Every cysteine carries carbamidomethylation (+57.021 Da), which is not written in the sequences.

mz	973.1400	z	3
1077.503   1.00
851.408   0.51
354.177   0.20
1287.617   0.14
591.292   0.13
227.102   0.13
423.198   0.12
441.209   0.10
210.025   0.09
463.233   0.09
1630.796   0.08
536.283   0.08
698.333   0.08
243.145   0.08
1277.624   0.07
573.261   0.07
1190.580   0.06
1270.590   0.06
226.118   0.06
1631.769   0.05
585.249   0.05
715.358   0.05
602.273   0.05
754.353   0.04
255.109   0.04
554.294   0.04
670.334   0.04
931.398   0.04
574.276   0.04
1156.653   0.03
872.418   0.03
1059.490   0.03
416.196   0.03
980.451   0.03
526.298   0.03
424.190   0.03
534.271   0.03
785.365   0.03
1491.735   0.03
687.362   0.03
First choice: GLMNWLSSQGNVPAGQSLPEPYGAGCVK
Estimated confidence: strong
Matched intensity: 79%; Bonds covered: 13 of 27; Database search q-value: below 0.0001; Source protein: RNase III domain-containing protein (LtaPh_2713600, A0A640KJA7); Position in protein: 170-197; Taxon: Leishmania tarentolae; Observed mass: 2916.398 Da; Stretches of unproven order: G1-N4, S7-V12, P13-Q16, G25-K28
Interpreted peaks: int(PAG) at 226.118; int(PE) at 227.102; int(PAGQ) at 354.177; b4 at 416.196; int(PAGQS) at 441.209; y4 at 463.233; y5 at 534.271; int(PAGQSL) at 554.294; b5-NH3 at 585.249; y6 at 591.292; b5 at 602.273; a6 at 687.362; b6-NH3 at 698.333; b6 at 715.358; y7 at 754.353; b7-NH3 at 785.365; y8 at 851.408; y9 at 980.451; y10-H2O at 1059.490; y10 at 1077.503; y11 at 1190.580; b12-NH3 at 1270.590; y12 at 1277.624; b12 at 1287.617; y16 at 1630.796

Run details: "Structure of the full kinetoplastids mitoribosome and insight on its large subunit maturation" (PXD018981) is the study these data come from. The study covers Leishmania tarentolae and Trypanosoma cruzi cruzi. The protease here was trypsin. Instrument: Q Exactive; fragmentation: HCD.